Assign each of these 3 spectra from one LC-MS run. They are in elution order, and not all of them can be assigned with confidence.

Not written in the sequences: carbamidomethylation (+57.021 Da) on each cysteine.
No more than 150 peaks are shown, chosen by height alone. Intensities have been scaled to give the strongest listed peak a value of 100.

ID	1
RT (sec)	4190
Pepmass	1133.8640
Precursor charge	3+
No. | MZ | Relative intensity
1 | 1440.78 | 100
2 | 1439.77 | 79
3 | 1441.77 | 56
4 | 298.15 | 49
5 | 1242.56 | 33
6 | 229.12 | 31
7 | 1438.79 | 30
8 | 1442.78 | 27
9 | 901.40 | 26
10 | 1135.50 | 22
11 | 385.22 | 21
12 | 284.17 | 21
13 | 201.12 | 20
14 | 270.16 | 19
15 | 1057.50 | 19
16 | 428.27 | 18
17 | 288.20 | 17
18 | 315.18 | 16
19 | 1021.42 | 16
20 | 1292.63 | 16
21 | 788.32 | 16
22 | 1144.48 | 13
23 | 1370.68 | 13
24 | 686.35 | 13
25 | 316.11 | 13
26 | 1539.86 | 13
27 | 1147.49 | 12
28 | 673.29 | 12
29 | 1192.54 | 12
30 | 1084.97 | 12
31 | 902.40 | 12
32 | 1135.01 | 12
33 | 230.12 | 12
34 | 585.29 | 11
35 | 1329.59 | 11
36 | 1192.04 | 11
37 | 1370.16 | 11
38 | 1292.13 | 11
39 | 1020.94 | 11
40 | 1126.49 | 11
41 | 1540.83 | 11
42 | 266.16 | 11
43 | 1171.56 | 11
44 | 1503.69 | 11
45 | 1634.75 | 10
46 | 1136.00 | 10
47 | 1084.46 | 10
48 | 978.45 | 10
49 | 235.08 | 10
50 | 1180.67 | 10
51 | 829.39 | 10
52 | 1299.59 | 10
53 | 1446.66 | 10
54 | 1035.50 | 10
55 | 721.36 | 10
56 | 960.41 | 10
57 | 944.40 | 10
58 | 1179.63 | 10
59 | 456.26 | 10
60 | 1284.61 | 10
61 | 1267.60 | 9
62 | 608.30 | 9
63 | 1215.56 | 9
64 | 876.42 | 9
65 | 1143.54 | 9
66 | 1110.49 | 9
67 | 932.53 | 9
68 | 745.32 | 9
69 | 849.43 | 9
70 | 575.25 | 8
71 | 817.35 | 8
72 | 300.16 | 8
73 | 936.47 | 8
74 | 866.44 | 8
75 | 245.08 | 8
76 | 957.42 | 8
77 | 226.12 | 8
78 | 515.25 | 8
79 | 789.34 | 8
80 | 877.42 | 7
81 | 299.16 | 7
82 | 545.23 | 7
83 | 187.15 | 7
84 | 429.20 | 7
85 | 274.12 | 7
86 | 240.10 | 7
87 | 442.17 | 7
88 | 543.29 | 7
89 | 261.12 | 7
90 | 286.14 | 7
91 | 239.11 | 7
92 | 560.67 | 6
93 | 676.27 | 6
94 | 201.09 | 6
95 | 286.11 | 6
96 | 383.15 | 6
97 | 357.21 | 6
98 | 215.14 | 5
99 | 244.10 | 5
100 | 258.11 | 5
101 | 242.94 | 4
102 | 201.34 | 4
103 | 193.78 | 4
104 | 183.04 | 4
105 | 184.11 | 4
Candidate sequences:
- EAGTESRFKQWTSMMEGLPSVATQEANM[Oxidation]HK isolated at M+2 - very low, 20%
- EAGTESRFKQWTSMM[Oxidation]EGLPSVATQEANMHK isolated at M+2 - very low, 15%
- EAGTESRFKQWTSM[Oxidation]MEGLPSVATQEANMHK isolated at M+2 - very low, 10%
The peaks do not settle the modification site.
Neutral mass: 3398.570 Da (M+2 peak)
Annotation under the best match: 284.17 (y2), 745.32 (y6), 721.36 (y13²⁺), 1634.75 (y29²⁺), 201.09 (b2), 258.11 (b3), 266.16 (y2-H2O), 957.42 (y8-NH3), 1446.66 (y25-H2O²⁺), 240.10 (b3-H2O)

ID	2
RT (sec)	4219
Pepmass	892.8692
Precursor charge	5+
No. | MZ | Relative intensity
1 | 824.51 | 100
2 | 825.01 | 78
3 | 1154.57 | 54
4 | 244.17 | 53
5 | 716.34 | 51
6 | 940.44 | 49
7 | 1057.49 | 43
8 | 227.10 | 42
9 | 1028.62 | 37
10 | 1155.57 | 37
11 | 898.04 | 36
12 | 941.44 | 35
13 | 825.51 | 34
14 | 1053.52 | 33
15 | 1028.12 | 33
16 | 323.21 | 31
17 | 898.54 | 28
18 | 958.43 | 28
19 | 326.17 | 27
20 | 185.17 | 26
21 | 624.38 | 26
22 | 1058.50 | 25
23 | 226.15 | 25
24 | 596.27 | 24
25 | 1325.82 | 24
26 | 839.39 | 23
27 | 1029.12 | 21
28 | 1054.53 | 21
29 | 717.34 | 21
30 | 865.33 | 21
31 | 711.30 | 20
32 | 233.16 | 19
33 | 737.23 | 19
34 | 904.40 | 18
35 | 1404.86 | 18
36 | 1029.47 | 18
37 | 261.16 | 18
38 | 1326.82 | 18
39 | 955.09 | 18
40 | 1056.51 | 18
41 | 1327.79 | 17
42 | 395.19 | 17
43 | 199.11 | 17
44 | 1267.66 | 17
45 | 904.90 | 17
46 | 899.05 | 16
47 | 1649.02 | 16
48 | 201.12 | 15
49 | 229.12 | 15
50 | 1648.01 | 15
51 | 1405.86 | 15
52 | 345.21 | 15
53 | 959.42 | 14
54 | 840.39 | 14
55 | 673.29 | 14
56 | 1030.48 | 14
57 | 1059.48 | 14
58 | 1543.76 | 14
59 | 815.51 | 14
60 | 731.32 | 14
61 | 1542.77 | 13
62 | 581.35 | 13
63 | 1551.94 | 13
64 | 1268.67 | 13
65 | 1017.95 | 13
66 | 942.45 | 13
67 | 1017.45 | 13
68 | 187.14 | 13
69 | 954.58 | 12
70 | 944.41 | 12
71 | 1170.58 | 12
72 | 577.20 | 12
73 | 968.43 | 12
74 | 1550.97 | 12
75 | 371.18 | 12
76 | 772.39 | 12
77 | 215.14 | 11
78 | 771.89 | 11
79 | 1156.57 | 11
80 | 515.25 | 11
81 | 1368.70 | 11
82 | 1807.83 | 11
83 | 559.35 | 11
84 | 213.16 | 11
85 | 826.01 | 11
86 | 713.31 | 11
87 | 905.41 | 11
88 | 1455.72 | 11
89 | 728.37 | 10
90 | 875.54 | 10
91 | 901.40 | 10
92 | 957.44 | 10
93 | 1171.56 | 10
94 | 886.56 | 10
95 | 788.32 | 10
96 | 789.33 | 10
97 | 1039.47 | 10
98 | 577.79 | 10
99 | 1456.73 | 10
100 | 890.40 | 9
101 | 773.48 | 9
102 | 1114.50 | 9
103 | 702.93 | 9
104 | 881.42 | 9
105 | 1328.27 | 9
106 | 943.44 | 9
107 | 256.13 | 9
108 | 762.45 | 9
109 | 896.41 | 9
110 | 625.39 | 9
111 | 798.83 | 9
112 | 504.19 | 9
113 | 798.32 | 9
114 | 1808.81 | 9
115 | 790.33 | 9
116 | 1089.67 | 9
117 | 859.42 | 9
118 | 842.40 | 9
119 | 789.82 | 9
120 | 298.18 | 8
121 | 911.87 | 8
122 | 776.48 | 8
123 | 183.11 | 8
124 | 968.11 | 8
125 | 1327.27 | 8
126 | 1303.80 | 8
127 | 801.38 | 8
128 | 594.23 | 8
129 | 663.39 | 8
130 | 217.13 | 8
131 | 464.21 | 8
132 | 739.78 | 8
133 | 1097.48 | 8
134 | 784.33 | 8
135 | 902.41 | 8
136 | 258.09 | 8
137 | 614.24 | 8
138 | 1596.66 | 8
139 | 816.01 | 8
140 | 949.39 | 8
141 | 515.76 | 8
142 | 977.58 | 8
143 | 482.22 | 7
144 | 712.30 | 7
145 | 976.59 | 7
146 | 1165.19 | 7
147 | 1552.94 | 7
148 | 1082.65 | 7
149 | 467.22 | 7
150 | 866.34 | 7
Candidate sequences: no confident match
Neutral mass: 4459.310 Da

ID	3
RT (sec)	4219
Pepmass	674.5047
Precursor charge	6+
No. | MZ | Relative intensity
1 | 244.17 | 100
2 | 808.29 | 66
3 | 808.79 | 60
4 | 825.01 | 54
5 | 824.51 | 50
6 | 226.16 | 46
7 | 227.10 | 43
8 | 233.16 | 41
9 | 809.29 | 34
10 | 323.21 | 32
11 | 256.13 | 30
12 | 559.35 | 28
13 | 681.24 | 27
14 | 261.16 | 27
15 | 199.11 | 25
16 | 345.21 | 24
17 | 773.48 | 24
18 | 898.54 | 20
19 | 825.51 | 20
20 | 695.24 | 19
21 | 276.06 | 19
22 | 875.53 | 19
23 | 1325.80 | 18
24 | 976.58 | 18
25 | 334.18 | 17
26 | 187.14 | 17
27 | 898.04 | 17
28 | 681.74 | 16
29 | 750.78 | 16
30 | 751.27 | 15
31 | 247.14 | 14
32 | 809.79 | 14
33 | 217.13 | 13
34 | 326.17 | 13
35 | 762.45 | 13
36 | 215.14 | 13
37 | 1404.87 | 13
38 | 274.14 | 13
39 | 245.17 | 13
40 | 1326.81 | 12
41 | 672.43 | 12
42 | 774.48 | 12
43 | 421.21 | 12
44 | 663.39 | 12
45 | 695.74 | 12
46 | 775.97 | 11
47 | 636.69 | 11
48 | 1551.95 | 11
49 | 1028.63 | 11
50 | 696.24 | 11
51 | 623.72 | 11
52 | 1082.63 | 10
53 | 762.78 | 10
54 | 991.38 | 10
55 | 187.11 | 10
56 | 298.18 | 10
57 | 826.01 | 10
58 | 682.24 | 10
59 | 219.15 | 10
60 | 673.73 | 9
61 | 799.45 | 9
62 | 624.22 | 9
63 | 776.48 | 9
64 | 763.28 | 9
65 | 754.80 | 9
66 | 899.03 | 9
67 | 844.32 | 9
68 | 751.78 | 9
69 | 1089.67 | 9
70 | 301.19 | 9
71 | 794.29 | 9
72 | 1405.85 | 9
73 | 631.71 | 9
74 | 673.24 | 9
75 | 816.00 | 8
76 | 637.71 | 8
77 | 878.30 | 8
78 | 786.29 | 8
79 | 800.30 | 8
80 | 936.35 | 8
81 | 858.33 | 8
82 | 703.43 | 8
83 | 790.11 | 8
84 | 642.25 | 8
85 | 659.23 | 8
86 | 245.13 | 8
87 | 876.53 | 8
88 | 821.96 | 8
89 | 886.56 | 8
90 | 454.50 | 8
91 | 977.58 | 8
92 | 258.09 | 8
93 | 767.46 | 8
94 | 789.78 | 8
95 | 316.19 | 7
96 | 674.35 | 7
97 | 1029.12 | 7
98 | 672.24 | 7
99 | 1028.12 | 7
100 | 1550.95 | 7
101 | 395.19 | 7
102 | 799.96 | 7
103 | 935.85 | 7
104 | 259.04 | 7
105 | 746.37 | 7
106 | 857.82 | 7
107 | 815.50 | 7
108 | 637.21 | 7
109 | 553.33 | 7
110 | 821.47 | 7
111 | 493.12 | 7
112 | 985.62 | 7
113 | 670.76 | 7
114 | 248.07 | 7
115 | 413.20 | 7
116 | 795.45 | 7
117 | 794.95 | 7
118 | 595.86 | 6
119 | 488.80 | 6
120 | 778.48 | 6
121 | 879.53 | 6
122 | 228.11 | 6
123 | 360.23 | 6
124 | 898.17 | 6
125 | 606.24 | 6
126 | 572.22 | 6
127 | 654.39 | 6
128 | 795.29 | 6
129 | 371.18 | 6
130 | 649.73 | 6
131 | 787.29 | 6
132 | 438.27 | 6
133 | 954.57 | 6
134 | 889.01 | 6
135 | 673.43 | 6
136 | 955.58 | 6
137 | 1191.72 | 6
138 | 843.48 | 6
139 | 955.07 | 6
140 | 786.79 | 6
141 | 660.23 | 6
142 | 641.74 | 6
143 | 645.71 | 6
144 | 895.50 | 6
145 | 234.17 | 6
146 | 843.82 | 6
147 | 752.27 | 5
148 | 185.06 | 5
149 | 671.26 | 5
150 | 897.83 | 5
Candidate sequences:
- DCGCKPCICTVPEVSSVFIFPPKPKDVLTITLTPK with a calcium ion in place of two protons (+37.947 Da) (unlocalised) - fairly high, 90%
Neutral mass: 4040.985 Da
Annotation: 244.17 (y2), 345.21 (y3), 559.35 (y5), 672.43 (y6), 773.48 (y7), 886.56 (y8), 985.62 (y9), 1325.80 (y12), 1550.95 (y14), 775.97 (y14²⁺), 824.51 (y15²⁺), 898.04 (y16²⁺), 954.57 (y17²⁺), 1028.12 (y18²⁺), 897.83 (y24³⁺), 276.06 (b2), 493.12 (b4), 878.30 (b7), 991.38 (b8), 808.29 (b13²⁺), 857.82 (b14²⁺), 226.16 (y2-H2O), 1082.63 (y10-H2O), 654.39 (y12-H2O²⁺), 767.46 (y14-NH3²⁺), 815.50 (y15-H2O²⁺), 816.00 (y15-NH3²⁺), 935.85 (b16-H2O²⁺), 248.07 (a2), 256.13 (internal-VSS-H2O), 274.14 (internal-VSS), 298.18 (internal-TVP), 316.19 (internal-TIT), 323.21 (internal-PPK), 334.18 (internal-SVF), 360.23 (internal-VFI), 371.18 (internal-PCI), 421.21 (internal-SSVF), 553.33 (internal-PKDVL), 245.17 (y2 M+1), 673.43 (y6 M+1), 774.48 (y7 M+1), 776.48 (y14²⁺ M+1), 808.79 (b13²⁺ M+1), 809.29 (b13²⁺ M+2), 809.79 (b13²⁺ M+3), 825.01 (y15²⁺ M+1), 825.51 (y15²⁺ M+2), 826.01 (y15²⁺ M+3), 858.33 (b14²⁺ M+1), 898.17 (y24³⁺ M+1), 898.54 (y16²⁺ M+1), 936.35 (b16-H2O²⁺ M+1), 955.07 (y17²⁺ M+1), 955.58 (y17²⁺ M+2), 1028.63 (y18²⁺ M+1), 1029.12 (y18²⁺ M+2), 1326.81 (y12 M+1), 1551.95 (y14 M+1)

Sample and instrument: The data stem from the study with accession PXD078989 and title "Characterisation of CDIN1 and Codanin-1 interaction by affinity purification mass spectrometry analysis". The sample is from Homo sapiens. Enzyme: trypsin. Acquisition: HCD on Q Exactive.